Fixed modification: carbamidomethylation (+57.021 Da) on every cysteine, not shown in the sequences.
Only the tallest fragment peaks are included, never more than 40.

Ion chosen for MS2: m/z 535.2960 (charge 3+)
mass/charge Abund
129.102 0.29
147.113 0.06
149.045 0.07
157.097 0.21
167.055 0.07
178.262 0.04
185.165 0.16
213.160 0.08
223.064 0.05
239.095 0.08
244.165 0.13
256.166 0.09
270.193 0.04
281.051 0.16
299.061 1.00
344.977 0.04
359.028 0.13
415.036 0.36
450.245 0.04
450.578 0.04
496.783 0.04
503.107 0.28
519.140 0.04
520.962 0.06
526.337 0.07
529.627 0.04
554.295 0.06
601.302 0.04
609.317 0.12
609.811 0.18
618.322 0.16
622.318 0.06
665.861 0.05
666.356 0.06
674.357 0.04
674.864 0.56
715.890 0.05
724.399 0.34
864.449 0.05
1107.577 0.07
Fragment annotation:
| m/z | ion |
|---|---|
| 147.113 | y1 |
| 244.165 | y2 |
| 622.318 | y5 |
| 864.449 | y7 |
| 496.783 | y8++ |
| 1107.577 | y9 |
| 554.295 | y9++ |
| 618.322 | y10++ |
| 674.864 | y11++ |
| 450.245 | y11+++ |
| 724.399 | y12++ |
| 157.097 | b1 |
| 256.166 | b2 |
| 609.317 | y10-H2O++ |
| 609.811 | y10-NH3++ |
| 665.861 | y11-H2O++ |
| 666.356 | y11-NH3++ |
| 715.890 | y12-NH3++ |
| 129.102 | a1 |
| 529.627 | p-NH3+++ |
| 185.165 | internal VI-CO |
| 213.160 | internal VI |
| 450.578 | y11+++ isotope |
Proposed peptide: (carb)-LVIQDKNKYNTPK
Confidence in the match: 85%
Competing matches: none of these, 15%
Modified residues: carbamylation on the N-terminus
Monoisotopic mass: 1602.8730 Da
Precursor mass error: -4.2 ppm
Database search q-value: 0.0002
Source protein: Large ribosomal subunit protein uL18 (Rpl5, P47962)
Neutral mass: 1602.866 Da

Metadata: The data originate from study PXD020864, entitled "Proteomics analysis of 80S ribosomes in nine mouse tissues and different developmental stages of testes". Origin (species): Mus musculus. The sample: material: kidney; time: adult; extract: 80S ribosome (monosome) proteins. Peptides were generated by digestion with trypsin. Instrument and fragmentation method: Orbitrap Fusion Lumos, HCD.